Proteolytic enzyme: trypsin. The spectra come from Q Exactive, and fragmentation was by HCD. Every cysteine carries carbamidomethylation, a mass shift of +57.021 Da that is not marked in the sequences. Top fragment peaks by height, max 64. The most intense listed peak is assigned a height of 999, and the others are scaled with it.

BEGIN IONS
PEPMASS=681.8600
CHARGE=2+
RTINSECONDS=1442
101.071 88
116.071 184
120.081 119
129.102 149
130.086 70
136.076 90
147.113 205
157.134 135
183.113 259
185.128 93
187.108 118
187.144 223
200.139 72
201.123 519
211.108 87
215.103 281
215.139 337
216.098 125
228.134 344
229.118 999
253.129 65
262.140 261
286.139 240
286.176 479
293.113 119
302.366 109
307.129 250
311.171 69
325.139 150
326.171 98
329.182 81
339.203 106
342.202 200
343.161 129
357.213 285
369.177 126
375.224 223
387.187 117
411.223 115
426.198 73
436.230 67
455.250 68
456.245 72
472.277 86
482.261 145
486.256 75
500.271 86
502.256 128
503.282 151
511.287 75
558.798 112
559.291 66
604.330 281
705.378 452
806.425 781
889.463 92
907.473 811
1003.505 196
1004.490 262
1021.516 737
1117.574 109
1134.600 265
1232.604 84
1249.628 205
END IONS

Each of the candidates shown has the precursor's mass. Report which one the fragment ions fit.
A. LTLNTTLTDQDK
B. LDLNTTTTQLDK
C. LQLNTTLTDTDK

LDLNTTTTQLDK, choice B. Series b and y, matched ions: 4 for A, 14 for B and 3 for C.

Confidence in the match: very high
Annotated peaks: 147.113 = y(1) +K; 262.140 = y(2) +D; 375.224 = y(3) +L; 503.282 = y(4) +Q; 604.330 = y(5) +T; 705.378 = y(6) +T; 806.425 = y(7) +T; 907.473 = y(8) +T; 1021.516 = y(9) +N; 1134.600 = y(10) +L; 1249.628 = y(11) +D; 229.118 = b(2) +LD; 342.202 = b(3) +L; 456.245 = b(4) +N; 129.102 = y(1)-H2O; 130.086 = y(1)-NH3; 357.213 = y(3)-H2O; 486.256 = y(4)-NH3; 889.463 = y(8)-H2O; 1003.505 = y(9)-H2O; 1004.490 = y(9)-NH3; 502.256 = y(9)-H2O²⁺; 1117.574 = y(10)-NH3; 558.798 = y(10)-H2O²⁺; 559.291 = y(10)-NH3²⁺; 1232.604 = y(11)-NH3; 211.108 = b(2)-H2O; 201.123 = a(2); 200.139 = internal LN-CO; 216.098 = internal NT; 228.134 = internal LN; 311.171 = internal LNT-H2O; 329.182 = internal LNT; 343.161 = internal DLN; 101.071 = imm(Q)